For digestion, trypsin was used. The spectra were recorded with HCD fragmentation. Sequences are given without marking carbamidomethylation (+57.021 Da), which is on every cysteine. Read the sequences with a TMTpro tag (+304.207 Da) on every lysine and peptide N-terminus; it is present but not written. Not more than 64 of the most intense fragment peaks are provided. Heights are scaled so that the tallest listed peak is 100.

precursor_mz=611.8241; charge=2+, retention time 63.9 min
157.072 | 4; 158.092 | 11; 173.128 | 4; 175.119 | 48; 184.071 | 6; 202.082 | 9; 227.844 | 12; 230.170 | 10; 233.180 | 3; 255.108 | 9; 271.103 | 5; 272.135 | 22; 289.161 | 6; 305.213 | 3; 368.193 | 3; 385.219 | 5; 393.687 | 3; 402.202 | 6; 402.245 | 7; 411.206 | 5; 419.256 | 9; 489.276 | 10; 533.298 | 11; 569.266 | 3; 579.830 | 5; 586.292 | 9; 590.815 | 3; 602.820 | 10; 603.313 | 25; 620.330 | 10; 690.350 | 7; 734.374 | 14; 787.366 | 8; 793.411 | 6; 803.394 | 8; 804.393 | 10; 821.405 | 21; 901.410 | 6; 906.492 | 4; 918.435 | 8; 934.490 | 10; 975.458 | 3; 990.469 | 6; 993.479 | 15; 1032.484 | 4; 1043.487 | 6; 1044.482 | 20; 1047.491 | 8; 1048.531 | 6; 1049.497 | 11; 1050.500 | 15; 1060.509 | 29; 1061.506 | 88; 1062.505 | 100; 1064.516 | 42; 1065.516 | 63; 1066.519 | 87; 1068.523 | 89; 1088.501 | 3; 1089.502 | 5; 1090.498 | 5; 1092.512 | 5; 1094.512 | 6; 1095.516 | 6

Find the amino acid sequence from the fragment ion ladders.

The precursor is at m/z 611.8241, its charge is 2+, and its neutral mass is 1221.634 Da.

y ions in order from the C-terminus, measured from water plus a proton (19.018):
y1 175.119: +156.101 = R
y2 289.161: +114.042 = N
y3 402.245: +113.084 = L/I
y4 489.276: +87.031 = S
y6 690.350: +201.074 = a gap that could be N + S
y7 804.393: +114.043 = N
Gap between the last y ion and the whole peptide (MH+): 418.25 = N with the terminal +304.21

b ions, from the N-terminus, starting at a proton (1.007):
b1 419.256: +418.249 = N with the terminal +304.21
b2 533.298: +114.042 = N
b3 620.330: +87.032 = S
b4 734.374: +114.044 = N
b5 821.405: +87.031 = S
b6 934.490: +113.085 = L/I
b7 1048.531: +114.041 = N
MH+ minus water minus the last b ion: 156.10 = R

Sequence matched: NNSNSLNR (theoretical mass 1221.639 Da). The ladders do not distinguish L from I.

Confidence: confident, 99%
Ions assigned: 158.092 y(1)-NH3, 175.119 y(1), 272.135 y(2)-NH3, 289.161 y(2), 305.213 cleaved tag, 385.219 y(3)-NH3, 402.245 y(3), 419.256 b(1), 489.276 y(4), 533.298 b(2), 586.292 y(5)-NH3, 602.820 p-H2O^2+, 620.330 b(3), 690.350 y(6), 734.374 b(4), 787.366 y(7)-NH3, 793.411 a(5), 803.394 b(5)-H2O, 804.393 y(7), 821.405 b(5), 906.492 a(6), 934.490 b(6), 1048.531 b(7)